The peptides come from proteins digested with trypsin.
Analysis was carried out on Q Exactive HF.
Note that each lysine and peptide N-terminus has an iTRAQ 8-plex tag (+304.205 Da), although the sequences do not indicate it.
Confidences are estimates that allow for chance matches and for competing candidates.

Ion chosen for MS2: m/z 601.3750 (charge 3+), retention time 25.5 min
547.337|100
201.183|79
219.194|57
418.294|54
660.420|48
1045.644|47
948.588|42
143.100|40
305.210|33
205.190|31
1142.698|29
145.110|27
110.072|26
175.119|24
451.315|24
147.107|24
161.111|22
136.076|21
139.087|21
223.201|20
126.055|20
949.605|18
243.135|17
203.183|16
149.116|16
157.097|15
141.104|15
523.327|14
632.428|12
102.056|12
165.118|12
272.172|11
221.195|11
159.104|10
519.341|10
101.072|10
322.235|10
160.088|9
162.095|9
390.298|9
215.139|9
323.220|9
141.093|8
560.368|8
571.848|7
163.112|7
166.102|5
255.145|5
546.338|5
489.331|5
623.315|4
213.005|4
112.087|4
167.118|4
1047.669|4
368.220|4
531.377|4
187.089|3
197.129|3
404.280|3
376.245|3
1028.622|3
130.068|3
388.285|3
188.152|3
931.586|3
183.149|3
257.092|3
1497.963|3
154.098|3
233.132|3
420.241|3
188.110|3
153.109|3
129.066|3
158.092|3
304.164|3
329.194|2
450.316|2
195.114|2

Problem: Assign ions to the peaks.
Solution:
* 175.119 = y(1)
* 272.172 = y(2)
* 948.588 = y(5)
* 1045.644 = y(6)
* 523.327 = y(6)++
* 1142.698 = y(7)
* 571.848 = y(7)++
* 418.294 = b(1)
* 547.337 = b(2)
* 660.420 = b(3)
* 158.092 = y(1)-NH3
* 255.145 = y(2)-NH3
* 1028.622 = y(6)-NH3
* 390.298 = a(1)
* 519.341 = a(2)
* 632.428 = a(3)
* 102.056 = immonium E
* 112.087 = immonium R-NH3
* 305.210 = cleaved tag

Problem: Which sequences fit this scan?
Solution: LEIPPPFKPR
Confidence in the match: 99%

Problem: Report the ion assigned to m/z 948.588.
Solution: The signal at m/z 948.588 corresponds to y(5), namely the last 5 residues (PFKPR), charge 1+.

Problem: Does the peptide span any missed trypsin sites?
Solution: No, none.